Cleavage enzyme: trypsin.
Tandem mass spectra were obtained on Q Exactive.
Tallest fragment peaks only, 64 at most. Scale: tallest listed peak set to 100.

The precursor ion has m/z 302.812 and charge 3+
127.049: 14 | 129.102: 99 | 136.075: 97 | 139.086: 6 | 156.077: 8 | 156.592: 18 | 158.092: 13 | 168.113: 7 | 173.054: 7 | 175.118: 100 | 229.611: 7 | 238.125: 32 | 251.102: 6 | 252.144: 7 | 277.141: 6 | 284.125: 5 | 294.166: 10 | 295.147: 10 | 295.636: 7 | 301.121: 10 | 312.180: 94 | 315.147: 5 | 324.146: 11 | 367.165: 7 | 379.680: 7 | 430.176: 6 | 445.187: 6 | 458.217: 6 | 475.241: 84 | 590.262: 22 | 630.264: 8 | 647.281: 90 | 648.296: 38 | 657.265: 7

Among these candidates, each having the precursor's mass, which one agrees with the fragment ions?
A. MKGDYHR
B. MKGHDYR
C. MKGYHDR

A, namely MKGDYHR. Per candidate, the matched b and y ions number 9 for A, 5 for B and 5 for C.

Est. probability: 99%
Peak identities: y1+ = 175.118; y2+ = 312.180; y2++ = 156.592; y3+ = 475.241; y3++ = 238.125; y4+ = 590.262; y4++ = 295.636; y5+ = 647.281; y5++ = 324.146; y1-NH3+ = 158.092; y2-H2O+ = 294.166; y2-NH3+ = 295.147; y3-NH3+ = 458.217; y3-NH3++ = 229.611; y5-NH3+ = 630.264; y5-H2O++ = 315.147; y6-NH3++ = 379.680; internal-GD = 173.054; imm(Y) = 136.075